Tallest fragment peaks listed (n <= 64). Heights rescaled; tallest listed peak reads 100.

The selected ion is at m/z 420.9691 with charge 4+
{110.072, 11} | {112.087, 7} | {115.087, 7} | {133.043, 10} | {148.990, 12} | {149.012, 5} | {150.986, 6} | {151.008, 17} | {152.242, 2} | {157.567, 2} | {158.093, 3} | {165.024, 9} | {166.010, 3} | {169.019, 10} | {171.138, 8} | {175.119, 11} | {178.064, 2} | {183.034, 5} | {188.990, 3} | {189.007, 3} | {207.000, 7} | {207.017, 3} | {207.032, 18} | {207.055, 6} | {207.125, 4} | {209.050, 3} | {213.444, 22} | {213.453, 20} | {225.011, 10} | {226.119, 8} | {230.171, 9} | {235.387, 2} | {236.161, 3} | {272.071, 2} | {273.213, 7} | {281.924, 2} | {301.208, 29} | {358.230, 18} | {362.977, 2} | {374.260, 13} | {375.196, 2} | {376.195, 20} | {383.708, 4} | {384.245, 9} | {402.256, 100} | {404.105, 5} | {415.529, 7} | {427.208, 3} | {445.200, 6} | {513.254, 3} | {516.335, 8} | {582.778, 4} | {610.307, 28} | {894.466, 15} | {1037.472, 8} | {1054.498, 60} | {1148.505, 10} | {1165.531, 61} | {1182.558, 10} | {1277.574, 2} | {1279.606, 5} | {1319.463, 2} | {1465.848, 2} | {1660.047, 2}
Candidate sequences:
1. (tmt)-ATPQC(cam)QRPHGSGR (firm, 99%)
Modified residues: a TMT 6/10/11-plex tag on the N-terminus and carbamidomethylation on C5 | Chemical formula: C65[13C]4H114N25[15N]O21S | Precursor mass error: -0.2 ppm | Intensity explained: 64% | Bonds covered: 10 of 12 | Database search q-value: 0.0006 | From protein: Rho GTPase-activating protein 6 (ARHGAP6, O43182) | Organism: Homo sapiens | Neutral mass: 1679.847 Da
Fragment assignments: 402.256 is b2 | 1165.531 is y10-NH3 | 1054.498 is y9 | 301.208 is b1 | 610.307 is y6 | 376.195 is y4 | 894.466 is y8 | 374.260 is a2 | 175.119 is y1 | 110.072 is imm. H | 133.043 is imm. C(cam) | 1182.558 is y10 | 384.245 is b2-H2O | 230.171 is tag ion | 226.119 is internal PQ | 1037.472 is y9-NH3 | 273.213 is a1 | 112.087 is imm. R-NH3 | 445.200 is internal C(cam)QR | 1279.606 is y11 | 582.778 is y10-H2O++ | 383.708 is y7++ | 513.254 is y5 | 158.093 is y1-NH3 | 427.208 is y11+++ | 375.196 is y7-NH3++

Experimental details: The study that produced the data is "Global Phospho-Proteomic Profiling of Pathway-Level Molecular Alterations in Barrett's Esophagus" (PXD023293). The sample under study is from Homo sapiens. Proteins were subjected to digestion with trypsin. The data come from Q Exactive HF-X. Note that fragments of known charge are reported as if singly charged.